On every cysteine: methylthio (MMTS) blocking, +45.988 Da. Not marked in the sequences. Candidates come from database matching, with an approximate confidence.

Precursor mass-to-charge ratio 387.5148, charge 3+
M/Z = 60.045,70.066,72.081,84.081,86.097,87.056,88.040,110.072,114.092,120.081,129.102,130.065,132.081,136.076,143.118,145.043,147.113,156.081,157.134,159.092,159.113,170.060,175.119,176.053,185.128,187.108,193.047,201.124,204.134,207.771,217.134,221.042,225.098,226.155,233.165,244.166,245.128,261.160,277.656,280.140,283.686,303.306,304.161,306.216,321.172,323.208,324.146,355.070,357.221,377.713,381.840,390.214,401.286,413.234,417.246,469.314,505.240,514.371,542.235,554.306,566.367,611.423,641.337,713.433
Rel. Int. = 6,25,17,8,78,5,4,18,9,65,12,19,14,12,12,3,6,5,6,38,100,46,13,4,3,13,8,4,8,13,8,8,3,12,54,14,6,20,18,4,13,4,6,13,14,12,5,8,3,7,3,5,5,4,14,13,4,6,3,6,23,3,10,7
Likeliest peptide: WCALSHLER - very high
PTMs: only the fixed ones; Bonds covered: 7 of 8; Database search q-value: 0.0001
Interpreted peaks: y1 +R = 175.119, y2 +E = 304.161, y3 +L = 417.246, y4 +H = 554.306, y4++ = 277.656, y5 +S = 641.337, y5++ = 321.172, y6++ +L = 377.713, y7++ +A = 413.234, parent-NH3+++ = 381.840, imm S = 60.045, imm L/I = 86.097, imm H = 110.072, imm W = 159.092

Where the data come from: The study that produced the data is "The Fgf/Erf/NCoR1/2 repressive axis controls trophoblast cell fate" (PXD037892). This one is from Mus musculus. Recorded for this sample: strain: TSGFP trophoblast stem cell line; material: trophoblast stem cells; genotype: Tbl1x-3xFlag overexpression; treatment: PD0325901; dose: 3 µM; extract: anti-FLAG co-immunoprecipitation of nuclear extract, on-bead digest; method: Q Exactive HF. The proteins underwent trypsin digestion. The spectra were recorded with HCD fragmentation.